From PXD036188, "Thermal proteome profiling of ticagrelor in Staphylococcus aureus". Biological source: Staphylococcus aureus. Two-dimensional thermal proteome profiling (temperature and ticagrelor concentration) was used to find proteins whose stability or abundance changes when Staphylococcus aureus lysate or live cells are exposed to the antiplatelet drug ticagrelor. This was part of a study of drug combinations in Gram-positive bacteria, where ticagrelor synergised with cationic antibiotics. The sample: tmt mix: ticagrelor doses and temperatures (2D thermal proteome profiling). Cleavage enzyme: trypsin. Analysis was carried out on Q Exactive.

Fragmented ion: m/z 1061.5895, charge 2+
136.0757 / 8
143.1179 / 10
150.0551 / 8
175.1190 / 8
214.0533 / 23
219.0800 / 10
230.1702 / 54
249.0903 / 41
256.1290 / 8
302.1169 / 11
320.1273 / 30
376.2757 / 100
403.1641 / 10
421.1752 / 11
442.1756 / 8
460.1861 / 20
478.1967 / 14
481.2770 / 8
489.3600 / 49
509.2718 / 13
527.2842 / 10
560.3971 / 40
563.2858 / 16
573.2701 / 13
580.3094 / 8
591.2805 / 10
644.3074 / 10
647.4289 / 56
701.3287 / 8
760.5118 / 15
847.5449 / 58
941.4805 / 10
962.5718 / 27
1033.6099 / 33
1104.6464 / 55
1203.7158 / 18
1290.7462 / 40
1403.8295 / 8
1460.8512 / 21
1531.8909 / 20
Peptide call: TM[Oxidation]ATGIAGLSVAADSLSAIK[TMT6plex]
Confidence: confident
Mods: oxidation on M2 and a TMT 6/10/11-plex tag on K20
Elemental formula: C88[13C]4H161N22[15N]O31S
Monoisotopic mass: 2121.1554 Da
Precursor error: +4.3 ppm
Cleavages seen: 18 of 19
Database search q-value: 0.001
Protein's organism: Staphylococcus aureus
Observed mass: 2121.164 Da
Assigned peaks:
ion	m/z
int(M[Oxidation]A)	219.0800
whole tag	230.1702
b2	249.0903
b3-64	256.1290
b3-18	302.1169
b3	320.1273
y1	376.2757
b4-18	403.1641
b4	421.1752
b5-18	460.1861
b5	478.1967
y2	489.3600
b6-64	527.2842
y3	560.3971
a6	563.2858
b6-18	573.2701
b6	591.2805
b7-18	644.3074
y4	647.4289
b8-18	701.3287
y5	760.5118
y6	847.5449
y7	962.5718
y8	1033.6099
y9	1104.6464
y10	1203.7158
y11	1290.7462
y12	1403.8295
y13	1460.8512
y14	1531.8909